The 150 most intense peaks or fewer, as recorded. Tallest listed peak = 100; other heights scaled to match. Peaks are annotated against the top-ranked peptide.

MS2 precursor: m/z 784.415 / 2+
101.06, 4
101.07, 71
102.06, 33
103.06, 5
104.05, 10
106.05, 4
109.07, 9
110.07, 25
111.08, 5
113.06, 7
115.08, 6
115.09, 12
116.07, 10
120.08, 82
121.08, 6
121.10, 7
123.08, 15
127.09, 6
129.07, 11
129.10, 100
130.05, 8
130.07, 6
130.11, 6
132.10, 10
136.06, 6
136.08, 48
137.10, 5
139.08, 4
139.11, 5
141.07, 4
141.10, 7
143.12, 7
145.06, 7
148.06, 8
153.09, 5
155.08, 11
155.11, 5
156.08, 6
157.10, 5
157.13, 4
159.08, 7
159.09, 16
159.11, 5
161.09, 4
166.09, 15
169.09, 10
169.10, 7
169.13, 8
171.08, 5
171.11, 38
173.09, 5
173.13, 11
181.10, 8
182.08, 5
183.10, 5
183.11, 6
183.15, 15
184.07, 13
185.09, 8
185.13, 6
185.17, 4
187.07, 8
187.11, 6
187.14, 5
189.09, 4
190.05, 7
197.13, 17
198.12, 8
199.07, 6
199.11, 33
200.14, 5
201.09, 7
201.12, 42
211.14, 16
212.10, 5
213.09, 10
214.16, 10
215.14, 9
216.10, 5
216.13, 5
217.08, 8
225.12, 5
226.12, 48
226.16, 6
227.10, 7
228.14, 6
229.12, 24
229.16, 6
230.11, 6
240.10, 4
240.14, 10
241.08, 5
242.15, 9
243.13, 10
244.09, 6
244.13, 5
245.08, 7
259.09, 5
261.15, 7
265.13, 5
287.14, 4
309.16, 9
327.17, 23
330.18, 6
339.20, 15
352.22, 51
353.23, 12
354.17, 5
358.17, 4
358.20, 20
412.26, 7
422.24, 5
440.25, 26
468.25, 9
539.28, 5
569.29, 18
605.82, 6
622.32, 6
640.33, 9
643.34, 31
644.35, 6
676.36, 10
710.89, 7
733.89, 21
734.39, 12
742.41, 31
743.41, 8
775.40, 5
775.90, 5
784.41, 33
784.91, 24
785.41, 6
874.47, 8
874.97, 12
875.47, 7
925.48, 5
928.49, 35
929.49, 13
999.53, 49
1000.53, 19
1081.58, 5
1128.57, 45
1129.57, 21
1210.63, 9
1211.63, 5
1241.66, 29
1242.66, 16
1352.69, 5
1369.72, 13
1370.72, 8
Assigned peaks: y1 at 148.06 | y2 at 261.15 | y3 at 358.20 | y5 at 643.34 | y6 at 742.41 | y7 at 928.49 | y8 at 999.53 | y9 at 1128.57 | y10 at 1241.66 | y11 at 1369.72 | y12 2+ at 733.89 | b2 at 199.11 | b3 at 327.17 | b4 at 440.25 | b5 at 569.29 | b6 at 640.33 | b8 at 925.48 | b9 at 1081.58 | b10 at 1210.63 | b10 2+ at 605.82 | b12 2+ at 710.89 | y1-H2O at 130.05 | y2-H2O at 243.13 | y11-NH3 at 1352.69 | y11-H2O 2+ at 676.36 | b2-H2O at 181.10 | b3-H2O at 309.16 | b4-H2O at 422.24 | b6-H2O at 622.32 | a2 at 171.11 | a4 at 412.26 | prec-H2O 2+ at 775.40 | prec-NH3 2+ at 775.90 | prec 2+ at 784.41 | internal PQL at 339.20 | internal PQLE at 468.25 | internal PQLEA at 539.28 | imm(Q) at 101.07 | imm(E) at 102.06 | imm(W) at 159.09 | y5 isotope at 644.35 | y12 2+ isotope at 734.39 | y6 isotope at 743.41 | prec 2+ isotope at 784.91 | prec 2+ 2nd isotope at 785.41 | y7 isotope at 929.49 | y8 isotope at 1000.53 | y9 isotope at 1129.57 | b10 isotope at 1211.63 | y10 isotope at 1242.66 | y11 isotope at 1370.72
Peptide: TPQLEAWVREPLE, 99%
Mods: none | Calculated monoisotopic mass: 1566.8042 Da | Explained intensity: 45% | Bonds covered: 12 of 12 | Neutral mass: 1566.815 Da | Residues the ladder does not order: none

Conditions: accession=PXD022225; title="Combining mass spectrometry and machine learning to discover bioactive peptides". organism=Mus musculus. Sample details: material: brain; strain: C57BL/KS; genotype: Lepr db/+; health: lean control; time: age 15 weeks. Peptides analyzed as is, no protease digest. Ion dissociation was performed by HCD.